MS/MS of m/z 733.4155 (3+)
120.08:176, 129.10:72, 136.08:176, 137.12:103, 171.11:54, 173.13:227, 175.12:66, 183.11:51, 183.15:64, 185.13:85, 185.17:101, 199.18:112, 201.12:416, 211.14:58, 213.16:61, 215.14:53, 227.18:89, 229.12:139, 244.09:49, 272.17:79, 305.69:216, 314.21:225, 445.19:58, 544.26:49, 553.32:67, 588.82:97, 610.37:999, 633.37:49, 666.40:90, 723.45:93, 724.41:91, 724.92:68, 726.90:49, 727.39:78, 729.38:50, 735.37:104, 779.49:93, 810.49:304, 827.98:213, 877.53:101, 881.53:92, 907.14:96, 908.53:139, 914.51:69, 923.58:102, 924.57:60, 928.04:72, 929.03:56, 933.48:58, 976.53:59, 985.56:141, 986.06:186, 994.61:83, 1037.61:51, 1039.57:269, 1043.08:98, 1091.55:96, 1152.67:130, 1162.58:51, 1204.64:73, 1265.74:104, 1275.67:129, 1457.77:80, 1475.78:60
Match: LDDTVYLRDIALSLPQLPR (confidence 0.99)
Modified residues: none | Elemental formula: C99H164N26O30 | Precursor mass error: +6.4 ppm | Cleavages seen: 13 of 18 | Species: Homo sapiens | Order not fixed by the main ion series: Y6-D9, P15-L17
Peaks accounted for:
m/z 610.37: y5
m/z 201.12: a2
m/z 810.49: y7
m/z 314.21: int LSL
m/z 305.69: y5²⁺
m/z 827.98: y14²⁺
m/z 986.06: y17²⁺ iso1
m/z 136.08: Imm-Y
m/z 985.56: y17²⁺
m/z 229.12: b2
m/z 1275.67: b11
m/z 923.58: y8
m/z 877.53: y15²⁺
m/z 1043.08: y18²⁺
m/z 1091.55: b9
m/z 723.45: y6
m/z 185.13: int IA
m/z 994.61: y9
m/z 1457.77: b13-H2O
m/z 272.17: y2
m/z 1204.64: b10
m/z 928.04: y16²⁺
m/z 175.12: y1
m/z 183.15: int LP-CO
m/z 1475.78: b13
m/z 211.14: int LP
m/z 445.19: b4
m/z 729.38: b13-H2O²⁺
m/z 544.26: b5

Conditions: Taxonomy: Homo sapiens. Proteins were subjected to digestion with trypsin. The fragmentation method was HCD.